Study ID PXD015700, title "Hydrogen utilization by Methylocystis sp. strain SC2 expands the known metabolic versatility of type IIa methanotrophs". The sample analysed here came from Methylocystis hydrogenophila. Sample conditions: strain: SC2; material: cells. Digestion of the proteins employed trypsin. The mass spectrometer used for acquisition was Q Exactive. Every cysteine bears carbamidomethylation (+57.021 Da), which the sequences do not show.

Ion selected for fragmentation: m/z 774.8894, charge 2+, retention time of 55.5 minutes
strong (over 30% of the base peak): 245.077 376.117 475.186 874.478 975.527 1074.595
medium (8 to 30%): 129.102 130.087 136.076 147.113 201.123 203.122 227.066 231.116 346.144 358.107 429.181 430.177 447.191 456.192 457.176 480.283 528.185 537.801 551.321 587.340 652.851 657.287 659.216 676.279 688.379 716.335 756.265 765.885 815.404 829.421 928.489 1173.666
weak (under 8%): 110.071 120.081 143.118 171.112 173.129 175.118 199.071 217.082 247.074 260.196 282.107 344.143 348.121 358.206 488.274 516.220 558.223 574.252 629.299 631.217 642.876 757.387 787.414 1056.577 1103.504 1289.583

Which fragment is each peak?
147.113 y1 +K
260.196 y2 +I
480.283 y4 +GY
551.321 y5 +A
688.379 y6 +H
874.478 y8 +VS
975.527 y9 +T
1074.595 y10 +V
537.801 y10++
1173.666 y11 +V
587.340 y11++
652.851 y12++ +M
245.077 b2 +ED
376.117 b3 +M
475.186 b4 +V
574.252 b5 +V
1289.583 b12
129.102 y1-H2O
130.087 y1-NH3
1056.577 y10-H2O
227.066 b2-H2O
358.107 b3-H2O
457.176 b4-H2O
657.287 b6-H2O
217.082 a2
348.121 a3
447.191 a4
765.885 prec-H2O++
173.129 VT-CO internal
201.123 VT internal
203.122 MV-CO internal
231.116 MV internal
247.074 DM internal
346.144 DMV internal
110.071 H immonium
136.076 Y immonium

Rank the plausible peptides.
1. EDMVVTVSHAGYIK (99%)

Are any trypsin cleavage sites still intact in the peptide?
Zero missed sites.

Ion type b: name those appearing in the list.
b2, b3, b4, b5 and b12.

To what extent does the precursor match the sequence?
m/z (calc) = 774.8900; error = -0.7 ppm.